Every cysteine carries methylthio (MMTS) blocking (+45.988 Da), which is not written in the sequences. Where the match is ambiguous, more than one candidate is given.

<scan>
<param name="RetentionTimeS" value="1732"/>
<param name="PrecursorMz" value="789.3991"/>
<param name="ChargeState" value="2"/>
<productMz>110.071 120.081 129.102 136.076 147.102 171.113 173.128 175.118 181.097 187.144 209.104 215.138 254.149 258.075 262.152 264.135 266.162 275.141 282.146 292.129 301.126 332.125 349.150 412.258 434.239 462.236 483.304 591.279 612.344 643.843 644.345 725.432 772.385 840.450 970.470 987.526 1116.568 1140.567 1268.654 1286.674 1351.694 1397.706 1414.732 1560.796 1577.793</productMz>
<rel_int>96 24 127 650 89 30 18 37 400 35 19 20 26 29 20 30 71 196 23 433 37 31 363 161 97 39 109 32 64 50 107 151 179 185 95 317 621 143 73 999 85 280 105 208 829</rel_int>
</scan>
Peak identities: 110.071: immonium H | 120.081: immonium F | 129.102: y1-H2O | 136.076: immonium Y | 171.113: int GI | 209.104: int AH | 264.135: a2 | 266.162: int HK | 292.129: b2 | 332.125: b3-NH3 | 349.150: b3 | 434.239: a4 | 462.236: b4 | 483.304: y4 | 591.279: b5 | 612.344: y5 | 643.843: y11++ | 725.432: y6 | 840.450: y7 | 987.526: y8 | 1116.568: y9 | 1268.654: y11-H2O | 1286.674: y11 | 1397.706: y12-NH3 | 1414.732: y12 | 1577.793: precursor
Likeliest peptide: YQGIEFDLEAHKK (0.99)
Modified residues: none
Molecular formula: C72H108N18O22
Error: -3.1 ppm
Backbone bonds with an ion: 9 of 12
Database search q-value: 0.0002
Measured neutral mass: 1576.784 Da

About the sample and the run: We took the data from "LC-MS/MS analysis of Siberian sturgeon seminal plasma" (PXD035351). The sample material stems from Acipenser baerii. Sample details: material: seminal plasma; treatment: LH-RH injection. Enzyme: trypsin. Measured on Orbitrap Exploris 480.